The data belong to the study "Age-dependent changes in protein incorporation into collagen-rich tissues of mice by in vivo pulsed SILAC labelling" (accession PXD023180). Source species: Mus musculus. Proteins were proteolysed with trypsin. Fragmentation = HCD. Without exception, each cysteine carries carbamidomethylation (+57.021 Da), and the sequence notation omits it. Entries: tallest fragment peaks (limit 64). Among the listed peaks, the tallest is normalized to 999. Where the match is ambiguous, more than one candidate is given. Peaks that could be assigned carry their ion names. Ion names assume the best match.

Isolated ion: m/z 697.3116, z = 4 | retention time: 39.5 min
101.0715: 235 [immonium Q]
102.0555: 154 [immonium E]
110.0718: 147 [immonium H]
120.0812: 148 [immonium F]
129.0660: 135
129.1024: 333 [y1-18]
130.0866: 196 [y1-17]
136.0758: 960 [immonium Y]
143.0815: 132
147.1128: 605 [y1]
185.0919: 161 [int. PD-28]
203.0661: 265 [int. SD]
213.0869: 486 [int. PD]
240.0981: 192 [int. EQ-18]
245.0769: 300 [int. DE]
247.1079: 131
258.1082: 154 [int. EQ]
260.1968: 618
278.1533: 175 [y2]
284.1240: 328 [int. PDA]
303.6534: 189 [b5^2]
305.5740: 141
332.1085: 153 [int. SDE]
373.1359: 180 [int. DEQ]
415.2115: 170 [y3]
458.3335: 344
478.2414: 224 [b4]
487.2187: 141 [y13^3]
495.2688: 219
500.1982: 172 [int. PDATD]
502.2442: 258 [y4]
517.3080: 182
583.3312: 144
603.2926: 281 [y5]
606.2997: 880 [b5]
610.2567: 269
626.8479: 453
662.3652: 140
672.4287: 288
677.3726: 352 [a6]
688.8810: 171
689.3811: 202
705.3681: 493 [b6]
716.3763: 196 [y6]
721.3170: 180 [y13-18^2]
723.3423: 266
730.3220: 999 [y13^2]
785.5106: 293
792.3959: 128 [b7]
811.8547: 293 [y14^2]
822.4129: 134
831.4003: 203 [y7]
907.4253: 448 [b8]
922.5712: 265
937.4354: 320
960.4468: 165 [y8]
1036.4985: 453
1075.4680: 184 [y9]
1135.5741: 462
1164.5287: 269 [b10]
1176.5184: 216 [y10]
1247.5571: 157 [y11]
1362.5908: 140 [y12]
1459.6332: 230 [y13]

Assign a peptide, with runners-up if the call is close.
SRSFQVSDEQYPDATDEDLTSHMK
Reliability: 99%
Probably co-isolated: AASDQHIVDVVLK (2+, m/z 697.89): 143.0815 = b2 | 260.1968 = y2 | 458.3335 = y4 | 610.2567 = b6 | 672.4287 = y6 | 723.3423 = b7 | 785.5106 = y7 | 822.4129 = b8 | 922.5712 = y8 | 937.4354 = b9 | 1036.4985 = b10 | 1135.5741 = b11